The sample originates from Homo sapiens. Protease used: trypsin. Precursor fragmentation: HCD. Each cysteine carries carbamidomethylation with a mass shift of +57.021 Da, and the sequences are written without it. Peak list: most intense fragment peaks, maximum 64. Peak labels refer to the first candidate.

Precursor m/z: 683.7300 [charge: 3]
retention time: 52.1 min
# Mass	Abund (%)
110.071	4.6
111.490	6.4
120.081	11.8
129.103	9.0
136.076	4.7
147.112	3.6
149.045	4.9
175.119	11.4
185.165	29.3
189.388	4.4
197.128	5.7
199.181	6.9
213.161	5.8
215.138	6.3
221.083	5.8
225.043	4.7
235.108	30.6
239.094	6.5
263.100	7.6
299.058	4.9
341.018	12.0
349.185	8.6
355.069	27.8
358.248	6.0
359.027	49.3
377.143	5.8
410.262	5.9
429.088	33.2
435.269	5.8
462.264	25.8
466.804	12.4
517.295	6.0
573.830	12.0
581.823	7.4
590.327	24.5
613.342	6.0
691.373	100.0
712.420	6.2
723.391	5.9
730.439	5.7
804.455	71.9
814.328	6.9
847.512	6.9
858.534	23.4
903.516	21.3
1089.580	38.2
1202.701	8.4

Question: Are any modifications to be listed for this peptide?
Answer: No, none to report.

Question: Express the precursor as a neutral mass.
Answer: Applying (m/z − 1.00728) × 3 yields 2048.168 Da.

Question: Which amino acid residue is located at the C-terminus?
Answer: Arginine, written R.

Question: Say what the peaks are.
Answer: [(110.071, "immonium H"), (175.119, "y1"), (185.165, "a2"), (197.128, "int(LT-H2O)"), (213.161, "b2"), (215.138, "int(LT)"), (349.185, "y3"), (462.264, "y4"), (573.830, "b10^2+"), (590.327, "y5"), (691.373, "y6"), (730.439, "b13^2+"), (804.455, "y7"), (847.512, "b7"), (903.516, "y8"), (1089.580, "y10")]

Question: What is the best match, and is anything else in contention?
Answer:
- VLKHQQLLGEVLTQLSSR, very strong

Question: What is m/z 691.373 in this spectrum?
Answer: m/z 691.373 is due to y6, that is, the last 6 residues (TQLSSR), charge 1+.